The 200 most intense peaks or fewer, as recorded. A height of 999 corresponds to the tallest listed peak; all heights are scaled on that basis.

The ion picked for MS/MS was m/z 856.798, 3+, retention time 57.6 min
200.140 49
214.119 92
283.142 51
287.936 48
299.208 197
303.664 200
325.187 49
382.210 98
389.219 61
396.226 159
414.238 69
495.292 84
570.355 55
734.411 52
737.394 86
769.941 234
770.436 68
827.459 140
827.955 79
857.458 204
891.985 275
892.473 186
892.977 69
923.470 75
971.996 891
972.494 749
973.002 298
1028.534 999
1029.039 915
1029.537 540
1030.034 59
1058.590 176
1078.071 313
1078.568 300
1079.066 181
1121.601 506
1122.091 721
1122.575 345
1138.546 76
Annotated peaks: b3 214.119, b5-H2O 396.226, b5 414.238, b6-H2O 495.292, y11++ 570.355, y15++ 734.411, y16++ 769.941, y17++ 827.459, y17++ 13C 827.955, y18++ 891.985, y20++ 1028.534, y20++ 13C 1029.039, y20++ 13C2 1029.537, y20++ 13C3 1030.034, y21++ 1078.071, y21++ 13C 1078.568, y21++ 13C2 1079.066, y22++ 1121.601
Proposed peptide: VGGLSVVC(pam)EDAAAADRVLGQLAGAVR, 40%
Precursor neutral mass: 2567.372 Da

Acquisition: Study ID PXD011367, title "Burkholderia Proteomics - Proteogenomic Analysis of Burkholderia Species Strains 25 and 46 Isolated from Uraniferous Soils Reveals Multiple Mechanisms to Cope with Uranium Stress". Organism of origin: Burkholderia sp. H5.7(2011). Conditions of this sample: strain: SRS-46; genome: SAMN08567954; material: cells; treatment: uranyl nitrate; dose: 1000 µM uranium; time: 1 day; medium: 4 M medium with 0.04% yeast extract. Protease for the digest: trypsin. Measurements were performed with Q Exactive as the instrument.